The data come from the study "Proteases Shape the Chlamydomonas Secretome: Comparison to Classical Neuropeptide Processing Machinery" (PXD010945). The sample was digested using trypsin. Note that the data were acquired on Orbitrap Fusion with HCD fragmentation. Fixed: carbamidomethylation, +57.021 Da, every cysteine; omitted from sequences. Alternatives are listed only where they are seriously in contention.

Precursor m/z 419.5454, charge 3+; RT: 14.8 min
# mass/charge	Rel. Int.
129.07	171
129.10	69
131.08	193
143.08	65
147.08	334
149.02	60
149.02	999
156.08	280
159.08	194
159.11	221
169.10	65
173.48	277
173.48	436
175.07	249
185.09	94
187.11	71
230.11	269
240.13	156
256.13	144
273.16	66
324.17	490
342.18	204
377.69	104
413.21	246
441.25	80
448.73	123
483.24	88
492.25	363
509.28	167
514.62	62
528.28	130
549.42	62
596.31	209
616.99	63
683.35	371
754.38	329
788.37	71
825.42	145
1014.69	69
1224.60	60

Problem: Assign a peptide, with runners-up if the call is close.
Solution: SSVSAAASSGKPAH
Match confidence: very strong, 99%

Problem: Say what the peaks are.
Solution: y1 +H at 156.08, y3 +PA at 324.17, y5 +GK at 509.28, y6 +S at 596.31, y7 +S at 683.35, y7²⁺ at 342.18, y8 +A at 754.38, y8²⁺ at 377.69, y9 +A at 825.42, y9²⁺ at 413.21, y10²⁺ +A at 448.73, y11²⁺ +S at 492.25, b2 +SS at 175.07, y11-H2O²⁺ at 483.24, b3-H2O at 256.13, a2 at 147.08, SA-CO internal at 131.08, AA internal at 143.08, SA internal at 159.08, SV-CO internal at 159.11, PA internal at 169.10, SV internal at 187.11, SAA internal at 230.11, SGK internal at 273.16

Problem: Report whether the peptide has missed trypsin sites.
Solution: It has none.

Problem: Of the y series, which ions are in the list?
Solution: y1, y3, y5, y6, y7, y8, y9, y10 and y11.